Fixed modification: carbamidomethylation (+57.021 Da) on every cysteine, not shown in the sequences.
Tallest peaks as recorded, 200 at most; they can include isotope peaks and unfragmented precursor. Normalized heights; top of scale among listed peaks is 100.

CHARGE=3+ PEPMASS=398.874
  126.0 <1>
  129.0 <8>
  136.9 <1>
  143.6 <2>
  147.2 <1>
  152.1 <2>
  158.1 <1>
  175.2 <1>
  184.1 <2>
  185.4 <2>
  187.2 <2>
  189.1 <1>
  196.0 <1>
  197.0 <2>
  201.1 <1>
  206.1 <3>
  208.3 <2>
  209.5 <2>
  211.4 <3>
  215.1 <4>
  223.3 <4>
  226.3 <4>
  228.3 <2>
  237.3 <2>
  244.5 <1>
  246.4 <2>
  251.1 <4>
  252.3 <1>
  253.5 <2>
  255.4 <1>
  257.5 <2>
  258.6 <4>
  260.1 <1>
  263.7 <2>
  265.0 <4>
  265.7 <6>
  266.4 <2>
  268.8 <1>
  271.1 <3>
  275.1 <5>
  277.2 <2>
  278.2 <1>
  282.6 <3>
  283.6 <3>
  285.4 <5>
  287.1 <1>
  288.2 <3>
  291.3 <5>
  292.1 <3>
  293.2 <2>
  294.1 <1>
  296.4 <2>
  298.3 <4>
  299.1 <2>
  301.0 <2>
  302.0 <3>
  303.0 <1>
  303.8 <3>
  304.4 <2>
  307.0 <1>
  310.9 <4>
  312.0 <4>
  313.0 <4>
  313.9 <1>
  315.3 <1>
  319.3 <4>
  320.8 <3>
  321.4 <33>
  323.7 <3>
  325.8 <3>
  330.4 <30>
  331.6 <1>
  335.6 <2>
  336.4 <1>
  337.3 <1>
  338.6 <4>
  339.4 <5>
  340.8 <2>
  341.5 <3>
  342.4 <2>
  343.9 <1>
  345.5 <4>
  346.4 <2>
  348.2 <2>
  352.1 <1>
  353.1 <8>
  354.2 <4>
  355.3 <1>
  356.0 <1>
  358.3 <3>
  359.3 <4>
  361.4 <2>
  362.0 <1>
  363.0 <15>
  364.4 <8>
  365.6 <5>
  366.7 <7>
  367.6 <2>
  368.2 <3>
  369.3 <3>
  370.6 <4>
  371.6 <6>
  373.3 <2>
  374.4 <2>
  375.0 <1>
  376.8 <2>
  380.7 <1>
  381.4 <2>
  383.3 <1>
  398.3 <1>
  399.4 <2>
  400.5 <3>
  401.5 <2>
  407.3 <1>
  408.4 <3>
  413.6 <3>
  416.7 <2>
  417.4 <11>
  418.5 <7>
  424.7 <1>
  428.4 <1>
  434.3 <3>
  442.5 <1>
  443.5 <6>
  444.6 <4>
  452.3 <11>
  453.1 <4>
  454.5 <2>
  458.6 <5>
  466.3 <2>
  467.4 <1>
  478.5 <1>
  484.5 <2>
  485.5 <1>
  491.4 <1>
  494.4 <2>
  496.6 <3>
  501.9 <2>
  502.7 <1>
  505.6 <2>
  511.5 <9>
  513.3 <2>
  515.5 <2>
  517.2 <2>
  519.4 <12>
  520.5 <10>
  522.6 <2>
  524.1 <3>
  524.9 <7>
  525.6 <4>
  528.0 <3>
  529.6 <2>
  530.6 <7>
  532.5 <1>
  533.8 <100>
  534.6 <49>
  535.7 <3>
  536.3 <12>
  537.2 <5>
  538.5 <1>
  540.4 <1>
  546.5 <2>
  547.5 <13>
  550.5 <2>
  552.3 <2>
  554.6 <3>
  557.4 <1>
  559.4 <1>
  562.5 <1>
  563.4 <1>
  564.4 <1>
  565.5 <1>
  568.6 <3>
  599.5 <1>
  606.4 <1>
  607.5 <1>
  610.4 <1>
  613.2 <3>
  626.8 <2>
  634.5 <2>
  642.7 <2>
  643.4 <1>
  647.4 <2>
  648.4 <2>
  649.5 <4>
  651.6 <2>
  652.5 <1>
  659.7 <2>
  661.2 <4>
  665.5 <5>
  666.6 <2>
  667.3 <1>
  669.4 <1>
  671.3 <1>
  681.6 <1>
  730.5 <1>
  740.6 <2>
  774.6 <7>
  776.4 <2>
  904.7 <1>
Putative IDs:
#1 KRY(ph)HLLER - moderate, 80%
#2 another sequence or form - very weak, 20%
Fragment ions: 285.4 is b2+, 417.4 is y3+, 530.6 is y4+, 533.8 is y7++, 665.5 is b4+, 666.6 is b4+ iso1

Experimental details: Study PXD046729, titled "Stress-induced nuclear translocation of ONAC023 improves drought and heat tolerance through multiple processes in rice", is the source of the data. The analysed material came from Oryza sativa. Conditions of this sample: strain: Zhonghua 11 (japonica); material: seedlings; extract: anti-FLAG immunoprecipitation, in-gel trypsin digest. Instrument | LTQ Orbitrap Velos. The fragment scans are low resolution (about ±0.5 m/z).